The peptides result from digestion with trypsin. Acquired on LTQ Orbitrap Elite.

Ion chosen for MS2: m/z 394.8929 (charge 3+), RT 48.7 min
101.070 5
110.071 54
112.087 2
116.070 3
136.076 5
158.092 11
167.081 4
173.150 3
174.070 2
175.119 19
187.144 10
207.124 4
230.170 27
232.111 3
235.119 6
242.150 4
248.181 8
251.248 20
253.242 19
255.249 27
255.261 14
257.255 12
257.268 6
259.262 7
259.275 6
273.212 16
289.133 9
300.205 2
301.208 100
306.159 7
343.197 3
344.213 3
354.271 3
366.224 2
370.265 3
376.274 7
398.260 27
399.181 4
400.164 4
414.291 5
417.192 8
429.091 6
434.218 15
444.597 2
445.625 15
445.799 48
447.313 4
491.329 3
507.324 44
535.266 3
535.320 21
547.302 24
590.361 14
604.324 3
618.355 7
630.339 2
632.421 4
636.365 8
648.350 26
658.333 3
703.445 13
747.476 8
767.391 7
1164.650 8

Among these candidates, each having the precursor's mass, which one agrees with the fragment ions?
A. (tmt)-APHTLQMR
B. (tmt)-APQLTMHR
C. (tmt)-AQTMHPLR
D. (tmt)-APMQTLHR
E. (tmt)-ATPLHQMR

A: (tmt)-APHTLQMR. Matches (b and y ions) = 9 for A, 3 for B, 2 for C, 3 for D and 4 for E.

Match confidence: 0.99
Annotation: 101.070 imm Q; 110.071 imm H; 112.087 imm R-NH3; 158.092 y1-NH3; 175.119 y1; 207.124 int. PH-CO; 230.170 cleaved tag; 235.119 int. PH; 242.150 int. LQ; 273.212 a1; 289.133 y2-NH3; 301.208 b1; 306.159 y2; 343.197 int. TLQ; 366.224 b5-H2O++; 370.265 a2; 398.260 b2; 417.192 y3-NH3; 434.218 y3; 507.324 a3; 535.320 b3; 547.302 y4; 618.355 b4-H2O; 630.339 y5-H2O; 636.365 b4; 648.350 y5; 767.391 y6-H2O